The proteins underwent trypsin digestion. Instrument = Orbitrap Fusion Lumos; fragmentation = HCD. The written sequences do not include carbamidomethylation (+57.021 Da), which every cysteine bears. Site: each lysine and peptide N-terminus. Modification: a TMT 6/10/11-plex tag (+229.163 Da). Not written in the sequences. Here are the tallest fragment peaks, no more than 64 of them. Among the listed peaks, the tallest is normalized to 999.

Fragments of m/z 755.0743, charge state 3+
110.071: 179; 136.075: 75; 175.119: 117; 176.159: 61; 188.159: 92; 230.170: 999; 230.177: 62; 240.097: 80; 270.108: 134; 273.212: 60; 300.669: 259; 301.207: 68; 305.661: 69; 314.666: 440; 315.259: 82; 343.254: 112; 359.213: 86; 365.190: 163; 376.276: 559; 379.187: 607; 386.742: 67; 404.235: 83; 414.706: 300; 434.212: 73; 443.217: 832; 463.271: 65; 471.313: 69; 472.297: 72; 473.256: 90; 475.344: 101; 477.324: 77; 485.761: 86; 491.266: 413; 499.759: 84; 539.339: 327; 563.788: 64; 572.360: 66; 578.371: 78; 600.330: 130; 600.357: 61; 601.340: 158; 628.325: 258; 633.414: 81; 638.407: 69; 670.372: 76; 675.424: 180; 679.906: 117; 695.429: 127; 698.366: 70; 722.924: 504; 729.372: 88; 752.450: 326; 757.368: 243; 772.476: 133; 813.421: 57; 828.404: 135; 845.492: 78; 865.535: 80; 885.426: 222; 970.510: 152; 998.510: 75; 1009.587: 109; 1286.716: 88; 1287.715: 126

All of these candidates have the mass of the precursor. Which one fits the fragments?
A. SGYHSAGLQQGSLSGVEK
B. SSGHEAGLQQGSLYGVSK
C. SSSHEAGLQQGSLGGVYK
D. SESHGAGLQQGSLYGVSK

The answer is C, SSSHEAGLQQGSLGGVYK. Matched ions (b and y): 1 for A, 2 for B, 20 for C and 1 for D.

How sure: 0.99
Annotation: 230.170 cleaved tag; 443.217 b7++; 379.187 b5++; 376.276 y1+; 314.666 b4++; 491.266 b3+; 539.339 y2+; 752.450 y5+; 414.706 b6++; 628.325 b4+; 757.368 b5+; 885.426 b7+; 110.071 immonium H; 970.510 a8+; 828.404 b6+; 600.330 a4+; 695.429 y4+; 1009.587 y8+; 473.256 b3-H2O+; 729.372 a5+; 499.759 b8++; 404.235 b2+; 865.535 y6+; 136.075 immonium Y; 998.510 b8+; 434.212 b7-H2O++; 638.407 y3+; 305.661 b4-H2O++; 463.271 a3+; 563.788 b9++